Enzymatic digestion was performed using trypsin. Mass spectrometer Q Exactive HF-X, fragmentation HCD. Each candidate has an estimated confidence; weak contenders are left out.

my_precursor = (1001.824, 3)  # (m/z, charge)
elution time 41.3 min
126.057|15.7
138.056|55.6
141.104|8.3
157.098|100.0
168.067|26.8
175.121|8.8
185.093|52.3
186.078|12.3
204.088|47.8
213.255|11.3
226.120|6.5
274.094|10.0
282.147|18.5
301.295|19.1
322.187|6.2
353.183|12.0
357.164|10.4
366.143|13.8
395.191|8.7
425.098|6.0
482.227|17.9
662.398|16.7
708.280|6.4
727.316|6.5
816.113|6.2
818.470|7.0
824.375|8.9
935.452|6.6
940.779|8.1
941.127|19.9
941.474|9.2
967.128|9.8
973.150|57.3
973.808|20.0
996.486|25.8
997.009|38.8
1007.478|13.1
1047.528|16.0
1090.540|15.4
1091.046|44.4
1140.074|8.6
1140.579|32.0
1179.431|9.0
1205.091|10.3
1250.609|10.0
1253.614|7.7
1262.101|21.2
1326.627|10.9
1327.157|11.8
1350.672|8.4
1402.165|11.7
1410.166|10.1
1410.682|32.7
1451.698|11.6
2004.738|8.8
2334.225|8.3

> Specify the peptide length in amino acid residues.
The peptide is 27 residues long.

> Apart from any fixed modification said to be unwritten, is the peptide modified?
No modification to report.

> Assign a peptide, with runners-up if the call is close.
SPPAENEVSTPMQALTTNKDDDNILFR, high

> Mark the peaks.
a2 157.098; b2 185.093; y17^2 996.486; b3 282.147; b5 482.227; y5 662.398; y19^2 1090.540; y8 1007.478; b4 353.183; y12 1451.698; y25^2 1410.166; b8 824.375; y1 175.121; int. PPAE 395.191; y20^2 1140.074; y11 1350.672; b7-NH3 708.280; y2 322.187

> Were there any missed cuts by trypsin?
1 missed: after K19.

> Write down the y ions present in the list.
y1, y2, y5, y8, y11, y12, y17, y19, y20 and y25.

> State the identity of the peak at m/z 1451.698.
m/z 1451.698 is due to y12, that is, the last 12 residues (TTNKDDDNILFR), charge 1+.